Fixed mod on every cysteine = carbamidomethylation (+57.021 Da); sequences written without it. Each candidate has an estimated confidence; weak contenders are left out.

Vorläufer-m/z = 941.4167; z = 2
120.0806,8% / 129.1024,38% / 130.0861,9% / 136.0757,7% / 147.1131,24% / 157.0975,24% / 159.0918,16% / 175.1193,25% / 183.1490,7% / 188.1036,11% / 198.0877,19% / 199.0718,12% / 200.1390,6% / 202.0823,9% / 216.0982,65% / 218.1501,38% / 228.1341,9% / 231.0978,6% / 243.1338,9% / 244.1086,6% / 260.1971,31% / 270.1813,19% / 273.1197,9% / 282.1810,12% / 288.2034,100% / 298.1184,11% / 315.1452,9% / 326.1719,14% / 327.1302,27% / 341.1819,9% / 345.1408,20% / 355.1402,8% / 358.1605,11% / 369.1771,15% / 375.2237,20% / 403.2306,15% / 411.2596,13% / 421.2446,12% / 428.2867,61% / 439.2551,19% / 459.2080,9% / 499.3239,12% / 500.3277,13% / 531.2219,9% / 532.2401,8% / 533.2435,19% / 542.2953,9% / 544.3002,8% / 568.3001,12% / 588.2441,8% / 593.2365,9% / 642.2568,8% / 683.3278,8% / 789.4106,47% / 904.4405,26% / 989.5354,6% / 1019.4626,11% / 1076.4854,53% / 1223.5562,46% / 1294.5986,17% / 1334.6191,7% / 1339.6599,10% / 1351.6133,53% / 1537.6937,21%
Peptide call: NTEWGAFGDDGSLEDIR (99%)
Modified residues: none
Calculated monoisotopic mass: 1880.8177 Da
Error: +0.6 ppm
Share of listed intensity explained: 54%
Protein match: Hexokinase-1 (HK1, P19367)
Taxon: Homo sapiens
Precursor neutral mass: 1880.819 Da
Order taken from the database: N1-T2, G11-E14
Peaks accounted for: {"120.08": "Imm-F", "159.09": "Imm-W", "175.12": "y1", "188.10": "a2", "198.09": "b2-H2O", "199.07": "b2-NH3", "216.10": "b2", "231.10": "int. TE", "243.13": "int. LE", "244.11": "int. WG", "288.20": "y2", "315.15": "int. WGA", "327.13": "b3-H2O", "345.14": "b3", "358.16": "int. LED", "403.23": "y3", "531.22": "b4", "588.24": "b5", "642.26": "b6-NH3", "789.41": "y7", "904.44": "y8", "1019.46": "y9", "1076.49": "y10", "1223.56": "y11", "1294.60": "y12", "1351.61": "y13", "1537.69": "y14"}

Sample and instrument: The sample was prepared from Homo sapiens. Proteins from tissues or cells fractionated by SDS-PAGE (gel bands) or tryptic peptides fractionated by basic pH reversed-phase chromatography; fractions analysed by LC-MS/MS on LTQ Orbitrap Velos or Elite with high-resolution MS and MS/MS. Conditions of this sample: clinical group: histologically normal; time: adult; material: monocytes; extract: basic reversed-phase peptide fractionation; method: basic reversed-phase fractionation, LTQ Orbitrap Elite; fraction: 22. Fragmented using HCD.